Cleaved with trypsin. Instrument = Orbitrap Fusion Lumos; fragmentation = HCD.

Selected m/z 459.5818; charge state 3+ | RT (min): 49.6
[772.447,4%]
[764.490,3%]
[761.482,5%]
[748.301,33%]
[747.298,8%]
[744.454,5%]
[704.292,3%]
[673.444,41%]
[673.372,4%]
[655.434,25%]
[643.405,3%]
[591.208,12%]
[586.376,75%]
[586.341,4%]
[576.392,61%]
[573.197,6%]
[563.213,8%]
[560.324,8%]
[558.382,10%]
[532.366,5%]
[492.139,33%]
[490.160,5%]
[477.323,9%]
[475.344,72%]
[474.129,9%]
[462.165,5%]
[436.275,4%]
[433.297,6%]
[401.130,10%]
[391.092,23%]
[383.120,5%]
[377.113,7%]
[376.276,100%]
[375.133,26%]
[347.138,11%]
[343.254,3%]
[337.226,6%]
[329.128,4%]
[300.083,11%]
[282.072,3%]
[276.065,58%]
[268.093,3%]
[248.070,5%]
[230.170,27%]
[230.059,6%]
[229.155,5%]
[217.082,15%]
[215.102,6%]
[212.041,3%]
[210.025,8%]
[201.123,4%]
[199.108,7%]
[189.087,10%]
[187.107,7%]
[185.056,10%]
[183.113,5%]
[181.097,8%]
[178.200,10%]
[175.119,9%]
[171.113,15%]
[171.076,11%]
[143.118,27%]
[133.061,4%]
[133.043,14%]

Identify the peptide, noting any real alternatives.
- TDC[+57.0215]DVLPTVK[+229.1629] (0.99)

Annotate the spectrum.
376.276 [y1], 475.344 [y2], 576.392 [y3], 673.444 [y4], 337.226 [y4++], 217.082 [b2], 377.113 [b3], 492.139 [b4], 591.208 [b5], 704.292 [b6], 558.382 [y3-H2O], 655.434 [y4-H2O], 474.129 [b4-H2O], 573.197 [b5-H2O], 189.087 [a2], 563.213 [a5], 171.113 [internal PT-CO], 181.097 [internal PT-H2O], 183.113 [internal TV-H2O], 187.107 [internal DV-CO], 199.108 [internal PT], 201.123 [internal TV], 215.102 [internal DV], 248.070 [internal DC[+57.0215]-CO], 276.065 [internal DC[+57.0215]], 375.133 [internal C[+57.0215]DV], 391.092 [internal DC[+57.0215]D], 490.160 [internal DC[+57.0215]DV], 133.043 [imm(C(cam))], 230.170 [tag ion]

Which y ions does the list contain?
y1, y2, y3 and y4.

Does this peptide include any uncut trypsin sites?
No site was missed.

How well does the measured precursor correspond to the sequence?
The m/z calculates to 459.5813, so the error is +1.1 ppm.